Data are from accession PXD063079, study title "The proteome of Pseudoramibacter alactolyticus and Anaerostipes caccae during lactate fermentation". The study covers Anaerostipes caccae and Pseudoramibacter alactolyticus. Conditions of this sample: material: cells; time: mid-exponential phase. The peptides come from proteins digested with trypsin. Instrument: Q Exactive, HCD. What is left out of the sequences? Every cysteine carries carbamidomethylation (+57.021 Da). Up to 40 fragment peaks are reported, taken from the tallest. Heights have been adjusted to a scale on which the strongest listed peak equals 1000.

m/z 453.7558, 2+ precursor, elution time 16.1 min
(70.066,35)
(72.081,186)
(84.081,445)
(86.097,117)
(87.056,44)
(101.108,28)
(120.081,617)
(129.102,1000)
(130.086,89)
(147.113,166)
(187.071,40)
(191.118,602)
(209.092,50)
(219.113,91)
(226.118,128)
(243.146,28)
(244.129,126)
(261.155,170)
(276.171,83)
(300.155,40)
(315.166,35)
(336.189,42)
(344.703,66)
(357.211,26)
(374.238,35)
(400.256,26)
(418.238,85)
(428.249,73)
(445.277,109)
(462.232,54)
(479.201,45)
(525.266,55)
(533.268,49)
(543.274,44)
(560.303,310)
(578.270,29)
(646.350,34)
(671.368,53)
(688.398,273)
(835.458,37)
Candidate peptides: {"AFKDALNK": "99%"}
PTMs: none
Precursor mass error: -0.0 ppm
Intensity explained: 90%
Cleavages seen: 7 of 7
Organism: Pseudoramibacter alactolyticus
Neutral mass: 905.497 Da
Order not fixed by the main ion series: none
Fragment assignments: 147.113 = y1, 261.155 = y2, 374.238 = y3, 445.277 = y4, 560.303 = y5, 688.398 = y6, 344.703 = y6^2, 835.458 = y7, 418.238 = y7^2, 219.113 = b2, 462.232 = b4, 533.268 = b5, 646.350 = b6, 129.102 = y1-18, 130.086 = y1-17, 243.146 = y2-18, 244.129 = y2-17, 357.211 = y3-17, 428.249 = y4-17, 543.274 = y5-17, 671.368 = y6-17, 336.189 = y6-17^2, 315.166 = b6-17^2, 191.118 = a2, 187.071 = int DA, 276.171 = int FK, 300.155 = int DAL, 84.081 = imm. K-17, 86.097 = imm. L/I, 87.056 = imm. N, 101.108 = imm. K, 120.081 = imm. F